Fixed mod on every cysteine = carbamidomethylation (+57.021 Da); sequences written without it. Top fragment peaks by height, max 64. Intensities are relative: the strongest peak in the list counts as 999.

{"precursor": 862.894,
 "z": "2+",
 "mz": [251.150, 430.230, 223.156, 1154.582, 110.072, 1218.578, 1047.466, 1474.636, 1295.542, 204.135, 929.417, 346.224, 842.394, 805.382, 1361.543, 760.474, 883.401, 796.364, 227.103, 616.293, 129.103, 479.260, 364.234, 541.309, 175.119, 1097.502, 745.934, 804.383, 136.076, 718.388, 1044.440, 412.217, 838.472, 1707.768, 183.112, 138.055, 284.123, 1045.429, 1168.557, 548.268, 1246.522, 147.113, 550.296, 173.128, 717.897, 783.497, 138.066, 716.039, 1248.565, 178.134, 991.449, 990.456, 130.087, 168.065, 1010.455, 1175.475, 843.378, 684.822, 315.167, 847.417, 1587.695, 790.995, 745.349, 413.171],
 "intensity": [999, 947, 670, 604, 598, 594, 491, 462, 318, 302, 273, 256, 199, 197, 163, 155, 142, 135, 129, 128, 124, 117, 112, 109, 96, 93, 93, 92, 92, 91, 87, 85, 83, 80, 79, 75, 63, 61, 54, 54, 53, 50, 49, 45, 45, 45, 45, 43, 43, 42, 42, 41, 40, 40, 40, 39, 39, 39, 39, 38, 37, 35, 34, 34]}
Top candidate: HLLDAMDSPEGEPEGK
Match probability: 0.99
Other contenders: none close
Elemental formula: C72H113N19O28S
Theoretical neutral mass: 1723.7723 Da
Protein: Paraflagellar rod component (Tb08.30K1.530, Q57TU7)
Measured neutral mass: 1723.773 Da
Peak identities: 147.113 [y1]; 204.135 [y2]; 430.230 [y4]; 616.293 [y6]; 745.349 [y7]; 842.394 [y8]; 929.417 [y9]; 1044.440 [y10]; 1175.475 [y11]; 1246.522 [y12]; 1361.543 [y13]; 1474.636 [y14]; 1587.695 [y15]; 251.150 [b2]; 364.234 [b3]; 479.260 [b4]; 550.296 [b5]; 796.364 [b7]; 883.401 [b8]; 1295.542 [b12]; 129.103 [y1-18]; 130.087 [y1-17]; 315.167 [y3-18]; 412.217 [y4-18]; 346.224 [b3-18]; 223.156 [a2]; 227.103 [internal-PE]; 284.123 [internal-PEG]; 110.072 [H immonium]

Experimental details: The biological material was derived from Trypanosoma brucei. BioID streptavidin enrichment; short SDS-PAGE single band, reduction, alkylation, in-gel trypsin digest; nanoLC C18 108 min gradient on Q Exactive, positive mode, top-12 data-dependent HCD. The sample: material: cells; time: bloodstream form. Peptides were generated by digestion with trypsin. These spectra were measured on Q Exactive. Note that fragments of known charge are reported as if singly charged.